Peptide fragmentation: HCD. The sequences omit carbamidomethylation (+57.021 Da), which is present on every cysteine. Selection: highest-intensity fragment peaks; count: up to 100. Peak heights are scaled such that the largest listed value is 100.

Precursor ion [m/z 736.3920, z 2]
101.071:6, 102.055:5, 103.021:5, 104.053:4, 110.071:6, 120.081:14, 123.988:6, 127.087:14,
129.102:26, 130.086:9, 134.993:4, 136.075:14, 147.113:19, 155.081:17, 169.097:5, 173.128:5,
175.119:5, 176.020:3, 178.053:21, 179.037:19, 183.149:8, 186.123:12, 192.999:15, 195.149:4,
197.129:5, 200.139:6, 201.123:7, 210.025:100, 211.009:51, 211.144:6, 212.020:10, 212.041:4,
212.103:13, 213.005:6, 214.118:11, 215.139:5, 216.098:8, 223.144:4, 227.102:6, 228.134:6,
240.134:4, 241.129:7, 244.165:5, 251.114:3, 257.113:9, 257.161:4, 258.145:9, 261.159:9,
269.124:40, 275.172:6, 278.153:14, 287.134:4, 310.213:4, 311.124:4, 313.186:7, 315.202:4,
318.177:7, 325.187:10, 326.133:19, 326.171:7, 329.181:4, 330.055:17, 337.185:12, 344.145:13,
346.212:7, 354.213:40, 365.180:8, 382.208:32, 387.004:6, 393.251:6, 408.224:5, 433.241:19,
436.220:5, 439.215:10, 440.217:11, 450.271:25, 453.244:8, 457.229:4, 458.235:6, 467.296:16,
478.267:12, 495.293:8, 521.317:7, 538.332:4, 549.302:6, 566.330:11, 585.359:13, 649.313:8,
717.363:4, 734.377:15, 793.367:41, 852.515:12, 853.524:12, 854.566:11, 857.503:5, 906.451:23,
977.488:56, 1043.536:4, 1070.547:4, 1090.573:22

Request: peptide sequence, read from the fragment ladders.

For the precursor at m/z 736.3920 in charge state 2+, the neutral mass is 1470.769 Da.

The y ladder begins at 19.018 (water plus a proton) and is read from the C-terminus:
y1 147.113: +128.095 = K
y2 275.172: +128.059 = Q
y3 346.212: +71.040 = A
y4 433.241: +87.029 = S
y6 649.313: +216.072 = a gap (could be D + T, or E + S, in either order)
y8 793.367: +144.054 = a gap (could be G + S, in either order)
y9 906.451: +113.084 = L/I
y10 977.488: +71.037 = A
y11 1090.573: +113.085 = L/I
Step from the final y ion to the whole peptide (MH+): 381.20 = a gap (residues unknown)

b series, read from the N-terminus, starting from a proton (1.007):
b2 155.081: +154.074 = a gap (could be G + P, in either order)
b3 269.124: +114.043 = N
b4 382.208: +113.084 = L/I
b5 495.293: +113.085 = L/I
b6 566.330: +71.037 = A

These singly charged ions give only part of the sequence: {154.074}NLLAL{144.054}{216.072}SAQK. Any L could be I.

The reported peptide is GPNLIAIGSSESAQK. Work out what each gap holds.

The gap of 154.074 is GP, calculated 154.074.
The gap of 144.054 is GS, calculated 144.053.
The gap of 216.072 is SE, calculated 216.075.
Total: 1470.768 Da calculated, 1470.769 Da from the precursor.

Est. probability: 0.99
Fragment matches:
* 101.071 = Imm-Q
* 102.055 = Imm-E
* 127.087 = a2
* 129.102 = y1-H2O
* 130.086 = y1-NH3
* 147.113 = y1
* 155.081 = b2
* 241.129 = a3
* 251.114 = b3-H2O
* 257.161 = y2-H2O
* 258.145 = y2-NH3
* 269.124 = b3
* 275.172 = y2
* 287.134 = int(SAQ)
* 325.187 = int(PNL)
* 329.181 = y3-NH3
* 346.212 = y3
* 354.213 = a4
* 365.180 = b4-NH3
* 382.208 = b4
* 433.241 = y4
* 467.296 = a5
* 478.267 = b5-NH3
* 495.293 = b5
* 538.332 = a6
* 549.302 = b6-NH3
* 566.330 = b6
* 649.313 = y6
* 793.367 = y8
* 906.451 = y9
* 977.488 = y10
* 1090.573 = y11